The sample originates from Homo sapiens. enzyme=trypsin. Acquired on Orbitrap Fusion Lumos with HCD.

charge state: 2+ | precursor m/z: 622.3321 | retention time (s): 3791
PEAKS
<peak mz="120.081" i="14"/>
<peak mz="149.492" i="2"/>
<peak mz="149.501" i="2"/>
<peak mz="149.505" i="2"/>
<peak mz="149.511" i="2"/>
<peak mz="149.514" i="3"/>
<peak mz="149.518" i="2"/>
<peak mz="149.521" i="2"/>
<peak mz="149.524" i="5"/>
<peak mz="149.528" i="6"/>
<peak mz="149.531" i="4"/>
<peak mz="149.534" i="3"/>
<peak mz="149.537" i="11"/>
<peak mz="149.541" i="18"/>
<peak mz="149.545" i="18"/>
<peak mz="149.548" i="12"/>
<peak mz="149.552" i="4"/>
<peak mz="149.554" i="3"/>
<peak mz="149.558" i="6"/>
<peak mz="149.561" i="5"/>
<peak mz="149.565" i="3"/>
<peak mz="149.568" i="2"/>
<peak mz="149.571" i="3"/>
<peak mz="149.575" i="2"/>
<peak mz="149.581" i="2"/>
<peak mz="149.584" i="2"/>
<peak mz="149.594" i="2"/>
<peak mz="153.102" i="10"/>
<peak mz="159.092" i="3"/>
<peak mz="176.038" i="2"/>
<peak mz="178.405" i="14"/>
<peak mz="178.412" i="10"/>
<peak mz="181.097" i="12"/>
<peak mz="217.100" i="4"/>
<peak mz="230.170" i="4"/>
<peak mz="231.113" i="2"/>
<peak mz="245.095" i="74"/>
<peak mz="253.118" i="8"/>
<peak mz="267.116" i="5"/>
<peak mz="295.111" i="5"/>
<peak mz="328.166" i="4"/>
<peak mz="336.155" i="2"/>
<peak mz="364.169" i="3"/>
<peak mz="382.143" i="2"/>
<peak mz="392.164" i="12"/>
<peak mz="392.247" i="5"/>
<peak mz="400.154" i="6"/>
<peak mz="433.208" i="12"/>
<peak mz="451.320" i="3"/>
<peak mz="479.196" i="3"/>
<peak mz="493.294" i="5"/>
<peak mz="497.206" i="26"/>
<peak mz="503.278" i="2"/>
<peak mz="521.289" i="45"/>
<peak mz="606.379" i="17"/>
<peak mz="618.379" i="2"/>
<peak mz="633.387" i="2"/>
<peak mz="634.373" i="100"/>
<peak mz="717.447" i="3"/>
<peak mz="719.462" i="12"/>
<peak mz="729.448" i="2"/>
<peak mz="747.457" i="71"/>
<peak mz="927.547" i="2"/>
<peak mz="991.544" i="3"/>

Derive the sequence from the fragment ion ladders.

Precursor (2+) at m/z 622.3321: neutral mass 1242.650 Da.

Reading the y ions from the C-terminus, with water plus a proton (19.018) as the start:
y2 253.118: +234.100 = a gap that could be A + Y, or F + S, or H + P
y3 400.154: +147.036 = M(+15.99)
y4 497.206: +97.052 = P
From: last y ion; to: whole peptide (MH+); difference: 746.45 = a stretch that the mass alone does not identify

b ladder from the N-terminus, baseline proton = 1.007:
b1 392.247: +391.240 = S with the terminal +304.21
b2 521.289: +129.042 = E
b3 634.373: +113.084 = L/I
b4 747.457: +113.084 = L/I
b6 991.544: +244.087 = a gap that could be D + E, or M(+15.99) + P
From the last b ion to the whole peptide (MH+ - H2O): 234.10 = a gap that could be A + Y, or F + S, or H + P

Combined: [+304.2071]-SELLPM[+15.9949](234.100 Da). These steps give only the mass of each gap. I and L are not distinguished.

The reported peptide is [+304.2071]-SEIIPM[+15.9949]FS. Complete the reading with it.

234.100 Da is FS, whose residues add up to 234.100.
The peptide's calculated mass is 1242.649 Da.

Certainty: 99%
Matched peaks: 120.081 [immonium F]; 217.100 [internal PM[+15.9949]-CO]; 245.095 [internal PM[+15.9949]]; 253.118 [y2+]; 267.116 [internal M[+15.9949]F-CO]; 295.111 [internal M[+15.9949]F]; 336.155 [y3-CH4SO+]; 382.143 [y3-H2O+]; 392.164 [internal PM[+15.9949]F]; 392.247 [b1+]; 400.154 [y3+]; 433.208 [y4-CH4SO+]; 479.196 [y4-H2O+]; 493.294 [a2+]; 497.206 [y4+]; 503.278 [b2-H2O+]; 521.289 [b2+]; 606.379 [a3+]; 634.373 [b3+]; 719.462 [a4+]; 729.448 [b4-H2O+]; 747.457 [b4+]; 927.547 [b6-CH4SO+]; 991.544 [b6+]